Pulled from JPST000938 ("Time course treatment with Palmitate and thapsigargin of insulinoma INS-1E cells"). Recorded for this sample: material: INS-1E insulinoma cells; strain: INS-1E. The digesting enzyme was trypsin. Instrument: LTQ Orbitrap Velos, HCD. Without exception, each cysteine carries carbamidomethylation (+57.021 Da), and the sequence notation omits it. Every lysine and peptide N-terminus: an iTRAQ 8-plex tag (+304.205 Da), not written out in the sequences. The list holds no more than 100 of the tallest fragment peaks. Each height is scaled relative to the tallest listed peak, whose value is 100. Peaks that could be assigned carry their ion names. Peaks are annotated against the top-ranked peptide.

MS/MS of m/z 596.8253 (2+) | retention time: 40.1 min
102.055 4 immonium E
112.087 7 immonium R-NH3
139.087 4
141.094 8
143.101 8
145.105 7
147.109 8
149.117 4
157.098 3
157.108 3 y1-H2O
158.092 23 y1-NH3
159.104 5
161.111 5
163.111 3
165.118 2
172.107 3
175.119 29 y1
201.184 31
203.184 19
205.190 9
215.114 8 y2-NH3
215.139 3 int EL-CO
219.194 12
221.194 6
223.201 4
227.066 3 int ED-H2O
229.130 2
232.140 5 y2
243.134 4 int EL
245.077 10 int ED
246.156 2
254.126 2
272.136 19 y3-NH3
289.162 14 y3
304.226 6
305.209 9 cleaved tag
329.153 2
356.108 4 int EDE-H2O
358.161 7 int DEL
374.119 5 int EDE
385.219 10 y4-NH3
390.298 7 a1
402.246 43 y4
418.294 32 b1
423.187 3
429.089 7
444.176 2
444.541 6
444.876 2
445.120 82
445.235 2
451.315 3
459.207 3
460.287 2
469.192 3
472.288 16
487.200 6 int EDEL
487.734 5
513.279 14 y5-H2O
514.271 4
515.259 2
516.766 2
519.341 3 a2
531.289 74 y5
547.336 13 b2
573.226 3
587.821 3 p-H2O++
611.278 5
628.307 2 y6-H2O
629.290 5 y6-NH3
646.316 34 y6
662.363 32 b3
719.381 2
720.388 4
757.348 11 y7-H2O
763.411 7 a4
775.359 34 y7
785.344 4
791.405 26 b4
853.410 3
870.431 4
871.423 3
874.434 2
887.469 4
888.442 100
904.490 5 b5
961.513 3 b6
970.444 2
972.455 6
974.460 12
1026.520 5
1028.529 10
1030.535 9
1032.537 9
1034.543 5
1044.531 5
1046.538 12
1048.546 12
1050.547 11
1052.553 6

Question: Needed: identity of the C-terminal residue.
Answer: R, arginine.

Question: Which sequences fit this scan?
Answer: LEDELGGR, fairly high

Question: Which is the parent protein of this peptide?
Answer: Vacuolar protein sorting-associated protein 16 homolog (Vps16, A6HQ90, Rattus norvegicus), residues 683 to 690.

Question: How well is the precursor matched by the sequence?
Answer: The expected m/z is 596.8274, making the error -3.5 ppm.

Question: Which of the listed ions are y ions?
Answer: y1, y2, y3, y4, y5, y6 and y7.